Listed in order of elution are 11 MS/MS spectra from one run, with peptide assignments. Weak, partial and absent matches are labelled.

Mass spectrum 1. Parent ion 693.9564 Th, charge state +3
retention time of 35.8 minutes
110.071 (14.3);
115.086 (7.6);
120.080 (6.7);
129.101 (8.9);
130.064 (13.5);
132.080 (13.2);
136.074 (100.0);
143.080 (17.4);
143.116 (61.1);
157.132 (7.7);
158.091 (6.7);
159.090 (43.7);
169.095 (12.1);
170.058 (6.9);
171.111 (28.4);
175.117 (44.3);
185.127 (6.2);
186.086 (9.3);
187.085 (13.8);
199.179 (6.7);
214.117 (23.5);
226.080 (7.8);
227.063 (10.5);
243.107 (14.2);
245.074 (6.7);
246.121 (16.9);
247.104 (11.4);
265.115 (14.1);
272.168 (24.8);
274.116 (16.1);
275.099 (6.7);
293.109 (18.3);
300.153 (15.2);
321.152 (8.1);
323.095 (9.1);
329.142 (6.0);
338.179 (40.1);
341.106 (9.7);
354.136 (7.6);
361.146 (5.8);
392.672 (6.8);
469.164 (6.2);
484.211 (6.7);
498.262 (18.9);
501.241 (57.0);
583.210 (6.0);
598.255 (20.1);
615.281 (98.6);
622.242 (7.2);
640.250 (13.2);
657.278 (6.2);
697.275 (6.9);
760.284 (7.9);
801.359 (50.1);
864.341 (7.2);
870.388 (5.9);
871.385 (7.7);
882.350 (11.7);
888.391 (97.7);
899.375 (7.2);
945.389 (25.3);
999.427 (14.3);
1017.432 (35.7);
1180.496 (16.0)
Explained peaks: 136.074 = imm Y, 143.116 = a2, 158.091 = y1-NH3, 159.090 = imm W, 171.111 = b2, 175.117 = y1, 186.086 = int(QG), 227.063 = int(ED-H2O), 243.107 = int(NQ), 245.074 = int(ED), 246.121 = int(SW-CO), 265.115 = int(YE-CO), 274.116 = int(SW), 275.099 = int(YE-H2O), 293.109 = int(YE), 300.153 = b3, 321.152 = y2-NH3, 338.179 = y2, 392.672 = y5-NH3^2, 484.211 = y3-NH3, 501.241 = y3, 598.255 = y4-NH3, 615.281 = y4, 640.250 = b6-NH3, 657.278 = b6, 697.275 = b7-NH3, 801.359 = y5, 870.388 = y6-H2O, 871.385 = a9, 882.350 = b9-NH3, 888.391 = y6, 899.375 = b9, 999.427 = y7-H2O, 1017.432 = y7, 1180.496 = y8
Likeliest peptide: GLEDNQGGQYESWNYYR isolated at M+1
Probability: 85%

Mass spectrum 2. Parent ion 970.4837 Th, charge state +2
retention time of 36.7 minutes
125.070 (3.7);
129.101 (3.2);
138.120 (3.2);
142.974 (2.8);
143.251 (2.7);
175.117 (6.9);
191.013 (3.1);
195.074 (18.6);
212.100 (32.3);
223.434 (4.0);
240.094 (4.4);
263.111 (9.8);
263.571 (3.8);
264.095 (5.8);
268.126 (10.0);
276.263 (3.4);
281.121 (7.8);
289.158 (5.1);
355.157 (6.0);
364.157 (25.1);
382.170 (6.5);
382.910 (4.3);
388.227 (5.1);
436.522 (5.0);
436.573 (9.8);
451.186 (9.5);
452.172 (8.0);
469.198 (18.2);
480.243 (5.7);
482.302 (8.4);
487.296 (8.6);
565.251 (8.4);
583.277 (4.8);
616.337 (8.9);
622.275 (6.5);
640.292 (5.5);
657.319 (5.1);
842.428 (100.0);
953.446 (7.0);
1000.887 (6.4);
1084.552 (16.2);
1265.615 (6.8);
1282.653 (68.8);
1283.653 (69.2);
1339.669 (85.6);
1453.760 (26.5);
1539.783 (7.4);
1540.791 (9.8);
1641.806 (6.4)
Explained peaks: 175.117 = y1, 195.074 = b2-NH3, 212.100 = b2, 281.121 = b3-H2O, 289.158 = y2, 382.170 = b4-H2O, 388.227 = y3, 469.198 = b5-H2O, 487.296 = y4, 616.337 = y5, 640.292 = b7-NH3, 657.319 = b7, 842.428 = y7, 953.446 = y8-H2O, 1084.552 = y9, 1265.615 = y11-NH3, 1282.653 = y11, 1283.653 = y11 isotope, 1339.669 = y12, 1539.783 = y14, 1540.791 = y14 isotope
Likeliest peptide: NPSTSLGPTLEPEEVVNR isolated at M+1
Probability: 90%

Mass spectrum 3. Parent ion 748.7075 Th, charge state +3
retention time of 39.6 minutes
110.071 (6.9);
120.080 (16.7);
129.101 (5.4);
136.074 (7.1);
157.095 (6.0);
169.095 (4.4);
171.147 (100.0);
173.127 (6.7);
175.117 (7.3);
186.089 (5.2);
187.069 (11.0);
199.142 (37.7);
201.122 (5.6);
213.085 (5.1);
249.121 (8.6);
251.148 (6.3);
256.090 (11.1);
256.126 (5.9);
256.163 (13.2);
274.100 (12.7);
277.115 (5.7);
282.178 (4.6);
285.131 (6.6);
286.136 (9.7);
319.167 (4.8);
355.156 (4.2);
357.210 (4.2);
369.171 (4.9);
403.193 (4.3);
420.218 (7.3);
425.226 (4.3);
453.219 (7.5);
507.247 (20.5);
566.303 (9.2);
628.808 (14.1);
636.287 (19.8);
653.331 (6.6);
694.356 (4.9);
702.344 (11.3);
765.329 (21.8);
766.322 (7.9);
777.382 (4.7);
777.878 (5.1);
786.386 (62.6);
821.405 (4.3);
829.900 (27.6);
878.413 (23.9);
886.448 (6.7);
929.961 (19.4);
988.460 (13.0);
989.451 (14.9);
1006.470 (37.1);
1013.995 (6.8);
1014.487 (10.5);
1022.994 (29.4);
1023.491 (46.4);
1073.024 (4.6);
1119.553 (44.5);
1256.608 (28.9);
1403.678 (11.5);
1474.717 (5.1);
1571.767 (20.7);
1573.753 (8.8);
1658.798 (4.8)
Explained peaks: 110.071 = imm H, 120.080 = imm F, 129.101 = int(VG-CO), 157.095 = int(VG), 169.095 = int(PA), 171.147 = a2, 173.127 = int(SL-CO), 175.117 = y1, 187.069 = int(GE), 199.142 = b2, 201.122 = int(SL), 251.148 = int(HL), 256.090 = int(GES-H2O), 256.126 = int(SPA), 256.163 = b3, 274.100 = int(GES), 285.131 = int(FH), 286.136 = int(VGE), 319.167 = y3, 403.193 = y4-NH3, 420.218 = y4, 453.219 = int(PAFH), 507.247 = y5, 566.303 = int(PAFHL), 628.808 = y11^2, 636.287 = y6, 694.356 = int(PAFHLQ), 702.344 = y12^2, 765.329 = y7, 777.382 = y14-H2O^2, 777.878 = y14-NH3^2, 786.386 = y14^2, 829.900 = y15^2, 878.413 = y8, 886.448 = y16^2, 929.961 = y17^2, 988.460 = y9-H2O, 989.451 = y9-NH3, 1006.470 = y9, 1022.994 = y19^2, 1023.491 = y19^2 isotope, 1119.553 = y10, 1256.608 = y11, 1403.678 = y12, 1474.717 = y13, 1571.767 = y14, 1658.798 = y15
Likeliest peptide: VVGESLSPAFHLQLEESTGSR isolated at M+1
Probability: 90%

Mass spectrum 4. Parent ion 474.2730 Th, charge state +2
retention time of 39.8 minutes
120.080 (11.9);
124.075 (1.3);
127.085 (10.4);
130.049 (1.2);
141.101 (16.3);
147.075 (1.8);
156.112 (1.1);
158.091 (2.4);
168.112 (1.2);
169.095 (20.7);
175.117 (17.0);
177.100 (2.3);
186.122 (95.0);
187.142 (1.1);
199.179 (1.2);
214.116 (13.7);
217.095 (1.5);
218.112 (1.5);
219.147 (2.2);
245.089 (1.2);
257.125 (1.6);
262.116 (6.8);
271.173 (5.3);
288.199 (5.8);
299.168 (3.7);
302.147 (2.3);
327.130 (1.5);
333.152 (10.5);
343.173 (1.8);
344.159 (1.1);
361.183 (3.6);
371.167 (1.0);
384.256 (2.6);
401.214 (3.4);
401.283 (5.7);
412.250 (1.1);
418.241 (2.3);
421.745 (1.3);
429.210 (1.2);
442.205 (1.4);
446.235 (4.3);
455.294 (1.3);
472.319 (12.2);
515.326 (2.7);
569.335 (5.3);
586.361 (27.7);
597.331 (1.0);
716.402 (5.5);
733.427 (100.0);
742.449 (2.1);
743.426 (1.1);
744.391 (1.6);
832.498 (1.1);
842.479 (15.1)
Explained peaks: 120.080 = imm F, 158.091 = y1-NH3, 175.117 = y1, 186.122 = a2, 214.116 = b2, 262.116 = int(FN), 271.173 = y2-NH3, 288.199 = y2, 299.168 = int(NAL), 333.152 = int(FNA), 343.173 = b3-H2O, 344.159 = b3-NH3, 361.183 = b3, 384.256 = y3-NH3, 401.283 = y3, 412.250 = int(NALI), 446.235 = int(FNAL), 455.294 = y4-NH3, 472.319 = y4, 569.335 = y5-NH3, 586.361 = y5, 716.402 = y6-NH3, 733.427 = y6, 832.498 = y7
Likeliest peptide: NVFNALIR isolated at M+1
Probability: 90%

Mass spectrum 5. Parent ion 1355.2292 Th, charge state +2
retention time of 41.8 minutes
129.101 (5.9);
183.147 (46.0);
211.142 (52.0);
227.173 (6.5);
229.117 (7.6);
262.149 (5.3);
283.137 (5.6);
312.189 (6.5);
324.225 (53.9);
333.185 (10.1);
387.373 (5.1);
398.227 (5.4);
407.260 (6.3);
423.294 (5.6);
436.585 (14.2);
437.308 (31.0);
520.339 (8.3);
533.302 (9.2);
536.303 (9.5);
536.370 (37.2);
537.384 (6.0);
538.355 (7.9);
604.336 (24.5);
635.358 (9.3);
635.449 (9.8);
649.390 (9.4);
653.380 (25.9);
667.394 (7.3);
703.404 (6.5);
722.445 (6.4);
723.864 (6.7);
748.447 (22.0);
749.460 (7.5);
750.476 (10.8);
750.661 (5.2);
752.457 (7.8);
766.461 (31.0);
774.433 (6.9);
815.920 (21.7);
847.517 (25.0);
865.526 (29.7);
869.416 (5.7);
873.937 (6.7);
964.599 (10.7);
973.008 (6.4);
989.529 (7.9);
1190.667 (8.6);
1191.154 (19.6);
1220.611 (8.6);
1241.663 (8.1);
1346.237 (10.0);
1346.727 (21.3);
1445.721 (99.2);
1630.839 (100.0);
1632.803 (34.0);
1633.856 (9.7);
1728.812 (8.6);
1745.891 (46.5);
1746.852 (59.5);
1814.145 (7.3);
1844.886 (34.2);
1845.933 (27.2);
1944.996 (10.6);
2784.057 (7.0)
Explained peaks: 183.147 = int(PL-CO), 211.142 = int(PL), 227.173 = int(LL), 229.117 = b2, 262.149 = y2, 283.137 = int(PQG), 312.189 = int(TPL), 324.225 = int(PLL), 333.185 = y3, 437.308 = int(PLLL), 533.302 = y5, 604.336 = y6, 653.380 = b6, 703.404 = y7, 748.447 = b7-H2O, 766.461 = b7, 774.433 = y8, 815.920 = y17^2, 847.517 = b8-H2O, 865.526 = b8, 964.599 = b9, 989.529 = y10, 1220.611 = y13, 1346.237 = prec-H2O^2, 1346.727 = prec-NH3^2, 1445.721 = y15, 1630.839 = y17
Likeliest peptide: VETPLLLVVN[Deamidated]GKPQGSSSQAVATVASR
Probability: 99%

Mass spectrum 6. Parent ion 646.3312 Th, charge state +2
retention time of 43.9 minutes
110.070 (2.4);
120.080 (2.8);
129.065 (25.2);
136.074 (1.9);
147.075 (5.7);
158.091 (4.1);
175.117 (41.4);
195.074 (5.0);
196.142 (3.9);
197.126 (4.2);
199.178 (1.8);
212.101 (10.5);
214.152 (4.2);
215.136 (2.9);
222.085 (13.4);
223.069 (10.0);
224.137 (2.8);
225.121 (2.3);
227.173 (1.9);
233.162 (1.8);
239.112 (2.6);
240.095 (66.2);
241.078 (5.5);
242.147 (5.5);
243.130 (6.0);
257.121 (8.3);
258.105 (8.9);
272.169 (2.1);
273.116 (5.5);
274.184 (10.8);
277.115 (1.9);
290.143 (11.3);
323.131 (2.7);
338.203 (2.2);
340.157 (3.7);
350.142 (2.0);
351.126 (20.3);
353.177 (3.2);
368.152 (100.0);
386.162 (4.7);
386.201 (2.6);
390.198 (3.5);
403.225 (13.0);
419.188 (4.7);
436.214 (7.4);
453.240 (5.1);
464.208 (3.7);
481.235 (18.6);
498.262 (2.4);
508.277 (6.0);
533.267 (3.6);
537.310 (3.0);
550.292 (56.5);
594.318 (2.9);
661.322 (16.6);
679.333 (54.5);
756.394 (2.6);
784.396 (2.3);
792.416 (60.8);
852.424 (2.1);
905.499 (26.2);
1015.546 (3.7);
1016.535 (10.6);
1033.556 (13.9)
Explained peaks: 120.080 = imm F, 158.091 = y1-NH3, 175.117 = y1, 199.178 = int(LL-CO), 214.152 = int(QL-CO), 215.136 = int(LE-CO), 225.121 = int(LE-H2O), 227.173 = int(LL), 240.095 = b2-H2O, 241.078 = b2-NH3, 242.147 = int(QL), 243.130 = int(LE), 257.121 = int(QQ), 258.105 = b2, 273.116 = y2-NH3, 277.115 = int(EF), 290.143 = y2, 368.152 = b3-H2O, 386.162 = b3, 386.201 = y3-NH3, 390.198 = int(LEF), 403.225 = y3, 481.235 = b4-H2O, 508.277 = y8-H2O^2, 533.267 = y4-NH3, 550.292 = y4, 594.318 = b5-H2O, 661.322 = y5-H2O, 679.333 = y5, 792.416 = y6, 905.499 = y7, 1015.546 = y8-H2O, 1016.535 = y8-NH3, 1033.556 = y8
Likeliest peptide: EQQLLEFLDR isolated at M+1
Probability: 90%

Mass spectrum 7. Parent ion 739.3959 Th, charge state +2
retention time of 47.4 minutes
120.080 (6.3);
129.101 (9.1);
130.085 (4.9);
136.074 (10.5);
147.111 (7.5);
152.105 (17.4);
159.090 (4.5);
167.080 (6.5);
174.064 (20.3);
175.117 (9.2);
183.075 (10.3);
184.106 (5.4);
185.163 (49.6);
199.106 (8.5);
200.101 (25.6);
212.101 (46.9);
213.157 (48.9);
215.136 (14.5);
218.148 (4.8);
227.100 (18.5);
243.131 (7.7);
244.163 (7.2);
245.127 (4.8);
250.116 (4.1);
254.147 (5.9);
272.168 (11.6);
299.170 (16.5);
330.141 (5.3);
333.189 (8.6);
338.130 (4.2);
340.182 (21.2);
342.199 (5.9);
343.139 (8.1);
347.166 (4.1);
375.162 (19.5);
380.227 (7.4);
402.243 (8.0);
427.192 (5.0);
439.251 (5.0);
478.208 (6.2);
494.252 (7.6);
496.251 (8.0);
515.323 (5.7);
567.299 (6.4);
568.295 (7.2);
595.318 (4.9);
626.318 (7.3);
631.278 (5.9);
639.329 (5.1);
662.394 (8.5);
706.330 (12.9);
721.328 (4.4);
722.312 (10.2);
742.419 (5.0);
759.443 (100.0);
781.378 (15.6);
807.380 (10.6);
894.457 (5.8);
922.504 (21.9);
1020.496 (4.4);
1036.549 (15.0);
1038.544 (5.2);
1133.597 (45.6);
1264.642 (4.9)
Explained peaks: 120.080 = imm F, 136.074 = imm Y, 175.117 = y1, 184.106 = int(PN-CO), 185.163 = a2, 212.101 = int(PN), 213.157 = b2, 245.127 = int(PF), 343.139 = int(MPN), 375.162 = int(PNY), 380.227 = y6^2, 402.243 = y3, 515.323 = y4, 567.299 = y9^2, 662.394 = y5, 742.419 = y6-NH3, 759.443 = y6, 922.504 = y7, 1036.549 = y8, 1133.597 = y9, 1264.642 = y10
Likeliest peptide: LVMPNYPFINIR isolated at M+1
Probability: 90%

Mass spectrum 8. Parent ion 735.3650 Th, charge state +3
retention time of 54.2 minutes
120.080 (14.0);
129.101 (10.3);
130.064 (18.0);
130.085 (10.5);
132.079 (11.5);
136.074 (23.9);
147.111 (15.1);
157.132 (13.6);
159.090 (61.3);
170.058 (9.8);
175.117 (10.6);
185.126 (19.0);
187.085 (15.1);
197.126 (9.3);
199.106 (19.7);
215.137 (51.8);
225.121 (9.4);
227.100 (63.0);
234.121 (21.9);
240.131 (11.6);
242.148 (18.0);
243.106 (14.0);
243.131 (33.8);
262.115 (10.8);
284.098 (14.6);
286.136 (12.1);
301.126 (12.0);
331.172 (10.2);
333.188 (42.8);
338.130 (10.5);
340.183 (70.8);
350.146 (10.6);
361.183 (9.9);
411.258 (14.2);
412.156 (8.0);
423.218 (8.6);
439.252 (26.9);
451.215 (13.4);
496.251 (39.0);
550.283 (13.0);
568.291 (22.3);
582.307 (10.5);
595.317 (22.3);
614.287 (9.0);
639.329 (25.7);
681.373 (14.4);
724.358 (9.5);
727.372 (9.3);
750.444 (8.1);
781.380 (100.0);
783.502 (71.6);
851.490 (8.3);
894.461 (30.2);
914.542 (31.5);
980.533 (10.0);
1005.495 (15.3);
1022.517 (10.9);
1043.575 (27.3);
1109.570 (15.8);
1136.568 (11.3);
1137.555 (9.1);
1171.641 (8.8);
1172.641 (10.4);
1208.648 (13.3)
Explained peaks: 129.101 = y1-H2O, 130.085 = y1-NH3, 136.074 = imm Y, 147.111 = y1, 159.090 = imm W, 199.106 = int(EP-CO), 215.137 = a2, 225.121 = b2-H2O, 227.100 = int(EP), 242.148 = int(QL), 243.131 = b2, 286.136 = int(GEV), 333.188 = y2, 340.183 = b3, 350.146 = int(YW), 439.252 = int(PELV), 451.215 = b4-H2O, 496.251 = y3, 568.291 = int(PELVE), 582.307 = b5, 595.317 = y4, 639.329 = int(PELVEA), 681.373 = b6, 724.358 = y5, 781.380 = y6, 894.461 = y7, 1005.495 = y8-NH3, 1022.517 = y8, 1137.555 = y9
Likeliest peptide: LEPELVEAWN[Deamidated]QLGEVYWK
Probability: 70%
Other possibilities: LEPELVEAWNQLGEVYWK isolated at M+1 (prob. 25%)

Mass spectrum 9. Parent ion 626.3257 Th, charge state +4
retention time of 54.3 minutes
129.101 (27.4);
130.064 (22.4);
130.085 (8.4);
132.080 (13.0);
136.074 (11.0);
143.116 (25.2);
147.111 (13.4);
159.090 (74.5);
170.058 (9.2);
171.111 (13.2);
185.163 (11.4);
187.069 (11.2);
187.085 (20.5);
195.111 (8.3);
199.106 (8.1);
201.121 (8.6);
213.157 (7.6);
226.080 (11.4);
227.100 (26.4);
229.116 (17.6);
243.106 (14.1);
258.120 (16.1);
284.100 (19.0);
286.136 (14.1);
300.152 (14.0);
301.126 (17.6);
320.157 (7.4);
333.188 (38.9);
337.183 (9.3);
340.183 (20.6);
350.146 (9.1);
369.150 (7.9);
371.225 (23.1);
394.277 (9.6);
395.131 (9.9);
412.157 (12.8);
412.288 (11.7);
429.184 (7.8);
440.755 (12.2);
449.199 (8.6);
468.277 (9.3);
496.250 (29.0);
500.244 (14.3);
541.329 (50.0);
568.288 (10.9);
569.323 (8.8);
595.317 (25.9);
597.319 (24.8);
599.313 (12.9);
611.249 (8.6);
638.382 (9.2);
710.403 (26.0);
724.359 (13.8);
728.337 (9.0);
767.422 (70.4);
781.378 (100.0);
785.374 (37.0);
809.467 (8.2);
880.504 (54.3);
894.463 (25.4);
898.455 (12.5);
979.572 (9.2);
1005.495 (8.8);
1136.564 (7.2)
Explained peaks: 129.101 = y1-H2O, 130.085 = y1-NH3, 136.074 = imm Y, 143.116 = a2, 147.111 = y1, 159.090 = imm W, 171.111 = b2, 185.163 = int(LV-CO), 187.069 = int(GE), 199.106 = int(EP-CO), 201.121 = int(VE-CO), 213.157 = int(LV), 227.100 = int(EP), 229.116 = int(VE), 243.106 = int(NQ), 258.120 = int(AW), 286.136 = int(GEV), 300.152 = int(VEA), 301.126 = int(WN), 333.188 = y2, 340.183 = int(LEP), 350.146 = int(YW), 371.225 = int(KLE), 394.277 = b4-H2O, 412.288 = b4, 429.184 = int(WNQ), 440.755 = b8^2, 449.199 = int(GEVY), 468.277 = int(KLEP), 496.250 = y3, 541.329 = b5, 568.288 = int(PELVE), 595.317 = y4, 638.382 = b6, 724.359 = y5, 767.422 = b7, 781.378 = y6, 880.504 = b8, 894.463 = y7, 979.572 = b9, 1005.495 = y8-NH3, 1136.564 = y9
Likeliest peptide: AVKLEPELVEAWNQLGEVYWK isolated at M+1
Probability: 60%
Other possibilities: AVKLEPELVEAWN[Deamidated]QLGEVYWK (prob. 20%); AVKLEPELVEAWNQ[Deamidated]LGEVYWK (prob. 10%)

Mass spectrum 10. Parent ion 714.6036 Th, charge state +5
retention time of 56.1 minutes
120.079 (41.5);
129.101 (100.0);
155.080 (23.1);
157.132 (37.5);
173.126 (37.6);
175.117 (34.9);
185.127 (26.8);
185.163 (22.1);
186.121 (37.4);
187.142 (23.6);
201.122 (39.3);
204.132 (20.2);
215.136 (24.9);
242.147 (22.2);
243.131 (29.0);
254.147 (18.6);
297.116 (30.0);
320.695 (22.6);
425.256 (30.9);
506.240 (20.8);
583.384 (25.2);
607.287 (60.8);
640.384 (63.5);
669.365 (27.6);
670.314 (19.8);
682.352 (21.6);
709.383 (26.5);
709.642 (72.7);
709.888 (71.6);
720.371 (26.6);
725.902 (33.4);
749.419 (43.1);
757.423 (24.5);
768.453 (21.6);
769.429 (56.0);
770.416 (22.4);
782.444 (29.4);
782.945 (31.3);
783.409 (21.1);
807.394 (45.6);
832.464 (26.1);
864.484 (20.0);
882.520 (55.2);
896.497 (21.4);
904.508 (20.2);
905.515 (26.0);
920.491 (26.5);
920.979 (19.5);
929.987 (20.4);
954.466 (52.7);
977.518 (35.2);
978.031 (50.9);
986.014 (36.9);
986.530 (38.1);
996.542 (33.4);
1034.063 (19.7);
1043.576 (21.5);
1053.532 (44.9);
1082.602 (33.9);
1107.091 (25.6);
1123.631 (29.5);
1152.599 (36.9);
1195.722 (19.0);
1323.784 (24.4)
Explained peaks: 120.079 = imm F, 129.101 = y1-H2O, 173.126 = a2, 201.122 = b2, 254.147 = int(PGV), 506.240 = y4, 607.287 = y5, 669.365 = y12^2, 720.371 = y6, 725.902 = y13^2, 782.444 = y14^2, 782.945 = y14^2 isotope, 807.394 = y7, 954.466 = y8, 996.542 = y19^2, 1053.532 = y9, 1152.599 = y10, 1195.722 = b11, 1323.784 = b12
Likeliest peptide: VTLELKPLSTLQPGVNSGAVILGKVVFSLTTEEK isolated at M+1
Probability: 80%
Other possibilities: VTLELKPLSTLQ[Deamidated]PGVNSGAVILGKVVFSLTTEEK (prob. 5%)

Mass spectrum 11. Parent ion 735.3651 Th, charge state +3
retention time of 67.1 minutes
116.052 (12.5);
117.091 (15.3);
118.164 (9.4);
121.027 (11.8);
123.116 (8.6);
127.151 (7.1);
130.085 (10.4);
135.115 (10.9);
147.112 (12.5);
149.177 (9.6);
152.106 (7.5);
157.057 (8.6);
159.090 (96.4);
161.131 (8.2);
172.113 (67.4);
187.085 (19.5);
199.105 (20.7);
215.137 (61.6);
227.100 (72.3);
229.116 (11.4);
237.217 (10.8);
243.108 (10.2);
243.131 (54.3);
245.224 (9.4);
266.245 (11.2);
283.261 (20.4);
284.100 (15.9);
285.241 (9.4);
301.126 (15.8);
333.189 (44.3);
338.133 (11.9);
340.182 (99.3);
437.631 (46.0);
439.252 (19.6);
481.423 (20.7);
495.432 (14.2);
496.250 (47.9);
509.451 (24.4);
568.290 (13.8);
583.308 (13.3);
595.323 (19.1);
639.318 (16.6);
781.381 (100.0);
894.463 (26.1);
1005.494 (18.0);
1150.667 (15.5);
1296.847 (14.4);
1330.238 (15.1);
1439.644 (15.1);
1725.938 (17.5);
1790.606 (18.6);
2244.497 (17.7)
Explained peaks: 130.085 = y1-NH3, 147.112 = y1, 159.090 = imm W, 199.105 = int(EP-CO), 215.137 = a2, 227.100 = int(EP), 229.116 = int(VE), 243.131 = b2, 333.189 = y2, 340.182 = b3, 439.252 = int(PELV), 496.250 = y3, 568.290 = int(PELVE), 595.323 = y4, 781.381 = y6, 894.463 = y7, 1005.494 = y8-NH3
Likeliest peptide: LEPELVEAWN[Deamidated]QLGEVYWK
Probability: 35%
Other possibilities: LEPELVEAWNQLGEVYWK isolated at M+1 (prob. 35%); LEPELVEAWNQ[Deamidated]LGEVYWK (prob. 15%)

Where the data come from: The specimen is from Homo sapiens. The digest was prepared with trypsin. Fragmentation was done with HCD.